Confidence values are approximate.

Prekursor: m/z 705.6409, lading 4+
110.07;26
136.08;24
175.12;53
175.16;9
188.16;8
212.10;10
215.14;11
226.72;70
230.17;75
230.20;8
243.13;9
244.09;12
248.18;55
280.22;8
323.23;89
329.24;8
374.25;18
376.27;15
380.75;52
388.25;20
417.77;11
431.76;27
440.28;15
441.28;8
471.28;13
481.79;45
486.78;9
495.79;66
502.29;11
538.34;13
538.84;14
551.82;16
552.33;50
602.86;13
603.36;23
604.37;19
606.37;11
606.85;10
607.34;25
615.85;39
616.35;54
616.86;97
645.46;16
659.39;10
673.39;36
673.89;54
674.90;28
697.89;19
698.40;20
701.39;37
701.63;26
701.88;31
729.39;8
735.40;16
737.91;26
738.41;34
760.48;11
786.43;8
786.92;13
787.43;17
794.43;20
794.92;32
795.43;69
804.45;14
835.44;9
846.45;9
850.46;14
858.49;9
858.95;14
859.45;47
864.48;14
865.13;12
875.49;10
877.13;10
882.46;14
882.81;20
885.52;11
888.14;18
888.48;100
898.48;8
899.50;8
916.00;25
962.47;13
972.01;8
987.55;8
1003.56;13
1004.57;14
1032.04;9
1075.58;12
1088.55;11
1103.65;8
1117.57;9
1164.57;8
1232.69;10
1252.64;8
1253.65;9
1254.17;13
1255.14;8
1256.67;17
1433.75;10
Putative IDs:
  [TMT6plex]-K[TMT6plex]GMSQLELEDQVQDDLK[TMT6plex]R, probability 99%
PTMs: a TMT 6/10/11-plex tag on the N-terminus, a TMT 6/10/11-plex tag on K1 and a TMT 6/10/11-plex tag on K17 | Formula: C112[13C]12H210N29[15N]3O39S | Monoisotopic mass: 2818.5467 Da | Explained intensity: 59% | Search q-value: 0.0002
Labelled peaks: y1 175.12, internal LE-CO 215.14, intact tag 230.17, internal LE 243.13, internal DQ 244.09, y3 2+ 323.23, y4 2+ 380.75, b3 2+ 388.25, b4 2+ 431.76, b5-H2O 2+ 486.78, b5 2+ 495.79, y6 2+ 502.29, y7 2+ 551.82, b6 2+ 552.33, y8-H2O 2+ 606.85, y8-NH3 2+ 607.34, y8 2+ 615.85, y8 2+ isotope 616.35, b7 2+ 616.86, y3 645.46, b8 2+ 673.39, b8 2+ isotope 673.89, p-NH3 4+ 701.39, p-NH3 4+ isotope 701.63, p-NH3 4+ 2nd isotope 701.88, b9-NH3 2+ 729.39, b9 2+ 737.91, b9 2+ isotope 738.41, y4 760.48, b10-H2O 2+ 786.43, b10-NH3 2+ 786.92, y11 2+ 794.43, y11 2+ isotope 794.92, b10 2+ 795.43, b11-H2O 2+ 850.46, y5-NH3 858.49, y12 2+ 858.95, b11 2+ 859.45, y5 875.49, b17 3+ 882.46, b17 3+ isotope 882.81, y6 1003.56, y6 isotope 1004.57, y16 2+ 1088.55, b6 1103.65, b7 1232.69

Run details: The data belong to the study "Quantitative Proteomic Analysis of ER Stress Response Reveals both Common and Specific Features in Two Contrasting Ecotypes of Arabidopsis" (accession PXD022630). Organism: Arabidopsis thaliana. Proteins were subjected to digestion with trypsin. Spectra from Q Exactive, fragmentation method HCD.